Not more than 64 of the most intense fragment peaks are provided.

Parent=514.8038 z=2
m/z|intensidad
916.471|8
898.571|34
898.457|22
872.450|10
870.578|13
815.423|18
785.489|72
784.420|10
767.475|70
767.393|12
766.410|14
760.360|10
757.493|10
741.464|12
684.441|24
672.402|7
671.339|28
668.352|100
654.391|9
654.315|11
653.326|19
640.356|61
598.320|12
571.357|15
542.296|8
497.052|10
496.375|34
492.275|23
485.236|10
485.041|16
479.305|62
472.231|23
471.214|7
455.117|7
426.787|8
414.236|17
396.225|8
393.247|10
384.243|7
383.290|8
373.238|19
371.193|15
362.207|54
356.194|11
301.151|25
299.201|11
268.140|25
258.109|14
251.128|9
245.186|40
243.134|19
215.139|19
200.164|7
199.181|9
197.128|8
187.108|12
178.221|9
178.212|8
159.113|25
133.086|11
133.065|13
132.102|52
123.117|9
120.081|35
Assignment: SVNIQELLL (prob. 0.99)
Modifications: none | Backbone bonds with an ion: 7 of 8 | Order not fixed by the main ion series: S1-V2
Ions assigned:
132.102	y1
245.186	y2
187.108	b2
301.151	b3
414.236	b4
542.296	b5
671.339	b6
784.420	b7
396.225	b4-H2O
653.326	b6-H2O
654.315	b6-NH3
766.410	b7-H2O
767.393	b7-NH3
159.113	a2
356.194	NIQ internal
371.193	IQE internal
485.236	NIQE internal

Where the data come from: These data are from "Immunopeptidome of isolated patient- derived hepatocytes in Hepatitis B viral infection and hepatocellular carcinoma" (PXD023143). In terms of species, the sample is from Homo sapiens. Sample details: extract: HLA-I bound peptides (immunoprecipitation). The experiment did not involve protease digestion of the sample. Tandem mass spectra were obtained on Orbitrap Fusion Lumos by means of HCD fragmentation.